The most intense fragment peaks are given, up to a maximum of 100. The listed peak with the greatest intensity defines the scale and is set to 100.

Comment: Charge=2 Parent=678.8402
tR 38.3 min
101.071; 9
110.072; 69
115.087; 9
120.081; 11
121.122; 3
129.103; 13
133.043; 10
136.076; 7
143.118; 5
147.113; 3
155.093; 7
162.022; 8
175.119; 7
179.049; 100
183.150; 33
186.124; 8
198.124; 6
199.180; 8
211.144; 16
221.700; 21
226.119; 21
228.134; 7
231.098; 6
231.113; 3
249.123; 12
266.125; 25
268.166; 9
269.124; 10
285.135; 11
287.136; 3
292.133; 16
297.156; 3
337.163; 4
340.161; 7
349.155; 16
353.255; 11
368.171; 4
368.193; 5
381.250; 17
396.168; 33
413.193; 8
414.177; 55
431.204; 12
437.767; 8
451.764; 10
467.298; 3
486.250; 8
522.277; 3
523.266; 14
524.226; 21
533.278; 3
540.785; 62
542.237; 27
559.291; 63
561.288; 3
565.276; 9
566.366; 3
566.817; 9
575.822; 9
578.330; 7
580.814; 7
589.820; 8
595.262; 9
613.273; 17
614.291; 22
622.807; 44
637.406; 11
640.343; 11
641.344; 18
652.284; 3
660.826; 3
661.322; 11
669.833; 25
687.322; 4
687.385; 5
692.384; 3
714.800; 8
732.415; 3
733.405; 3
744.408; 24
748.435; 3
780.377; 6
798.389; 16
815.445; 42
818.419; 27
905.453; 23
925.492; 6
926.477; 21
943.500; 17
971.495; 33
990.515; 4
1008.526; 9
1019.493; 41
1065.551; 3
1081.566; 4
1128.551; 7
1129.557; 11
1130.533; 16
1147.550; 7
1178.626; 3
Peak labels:
101.071 imm. Q
110.072 imm. H
120.081 imm. F
133.043 imm. C(cam)
179.049 y1+
183.150 int. PI-CO
186.124 int. GK
211.144 int. PI
249.123 a2+
266.125 int. HQ
268.166 int. PIG
285.135 int. FH
292.133 y2+
337.163 int. HQA
349.155 y3+
381.250 int. PIGL
396.168 b3-H2O+
413.193 int. FHQ
414.177 b3+
524.226 b4-H2O+
533.278 b10++
540.785 y10++
542.237 b4+
559.291 y5+
580.814 b11-H2O++
589.820 b11++
595.262 b5-H2O+
613.273 b5+
652.284 b6-H2O+
669.833 prec-H2O++
687.385 y6+
744.408 y7+
780.377 b7-H2O+
798.389 b7+
815.445 y8+
926.477 y9-NH3+
943.500 y9+
990.515 b9-H2O+
1008.526 b9+
1065.551 b10+
1178.626 b11+
Proposed sequence: EFHQAGKPIGLC[Carbamidomethyl]
Certainty: almost certain
Elemental formula: C60H93N17O17S; Calculated mass: 1355.6656 Da; Mass error: +0.2 ppm; Matched intensity: 59%; Cleavages seen: 9 of 11; Protein: Glutamine amidotransferase-like class 1 domain-containing protein 3, mitochondrial (GATD3, P0DPI2); Measured neutral mass: 1355.666 Da

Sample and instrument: Biological source: Homo sapiens. Recorded for this sample: material: kidney tissue; method: LC-MS/MS, Q Exactive HF. The peptide ions were fragmented by HCD.